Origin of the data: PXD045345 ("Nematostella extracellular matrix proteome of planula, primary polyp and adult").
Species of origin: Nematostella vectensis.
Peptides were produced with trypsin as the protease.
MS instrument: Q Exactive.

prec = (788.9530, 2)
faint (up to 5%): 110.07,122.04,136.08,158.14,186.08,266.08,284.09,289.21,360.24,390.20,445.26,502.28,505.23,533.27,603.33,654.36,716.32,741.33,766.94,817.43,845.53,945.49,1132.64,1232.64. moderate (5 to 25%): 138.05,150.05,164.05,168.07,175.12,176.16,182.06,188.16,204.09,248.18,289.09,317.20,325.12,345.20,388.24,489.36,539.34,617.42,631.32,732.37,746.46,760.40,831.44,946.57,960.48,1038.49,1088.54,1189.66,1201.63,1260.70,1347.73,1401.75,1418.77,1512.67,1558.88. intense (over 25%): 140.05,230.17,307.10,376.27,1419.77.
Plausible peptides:
#1 [+229.1629]-SAGGETVEQLK[+229.1629] (confidence 99%)
Chemical formula: C62[13C]8H119N15[15N]2O23
Bonds covered: 10 of 10
Fragment annotation: 230.17: cleaved tag | 376.27: y1+ | 317.20: b1+ | 1088.54: b9+ | 960.48: b8+ | 489.36: y2+ | 746.46: y4+ | 617.42: y3+ | 831.44: b7+ | 631.32: b5+ | 732.37: b6+ | 1260.70: y10+ | 1201.63: b10+ | 388.24: b2+ | 1189.66: y9+ | 946.57: y6+ | 289.21: a1+ | 445.26: b3+ | 360.24: a2+ | 603.33: a5+ | 845.53: y5+ | 1132.64: y8+ | 502.28: b4+